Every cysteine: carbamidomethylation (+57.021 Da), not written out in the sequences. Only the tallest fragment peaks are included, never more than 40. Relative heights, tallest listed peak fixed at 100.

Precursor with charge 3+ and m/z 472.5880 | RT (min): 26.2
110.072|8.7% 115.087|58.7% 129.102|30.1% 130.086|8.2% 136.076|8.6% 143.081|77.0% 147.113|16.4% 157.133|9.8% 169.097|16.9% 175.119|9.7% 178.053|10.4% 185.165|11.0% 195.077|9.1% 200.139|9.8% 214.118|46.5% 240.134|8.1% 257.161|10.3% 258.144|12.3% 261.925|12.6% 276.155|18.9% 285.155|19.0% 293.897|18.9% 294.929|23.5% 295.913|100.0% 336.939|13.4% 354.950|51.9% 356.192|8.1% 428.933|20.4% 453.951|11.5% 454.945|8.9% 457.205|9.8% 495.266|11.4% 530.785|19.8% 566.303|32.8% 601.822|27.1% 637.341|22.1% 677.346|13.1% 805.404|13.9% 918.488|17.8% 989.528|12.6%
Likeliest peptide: AAAAAAALQAKSDEK - secure, 99%
Modified residues: none
Matched intensity: 57%
Backbone bonds with an ion: 10 of 14
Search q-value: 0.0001
Protein match: Large ribosomal subunit protein uL4 (RPL4, P36578)
Residues: 354-368
Measured neutral mass: 1414.742 Da
Marked peaks: 115.087 a2, 129.102 y1-H2O, 130.086 y1-NH3, 143.081 b2, 147.113 y1, 200.139 int(AK), 214.118 b3, 257.161 a4, 258.144 y2-H2O, 276.155 y2, 285.155 b4, 356.192 b5, 495.266 y9^2, 530.785 y10^2, 566.303 y11^2, 601.822 y12^2, 637.341 y13^2, 677.346 y6, 805.404 y7, 918.488 y8, 989.528 y9

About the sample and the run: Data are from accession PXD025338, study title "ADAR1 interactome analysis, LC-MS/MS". The sample originates from Homo sapiens. Recorded for this sample: strain: HEK-293T; material: cells. Cleavage enzyme: trypsin. Setup: Q Exactive, HCD.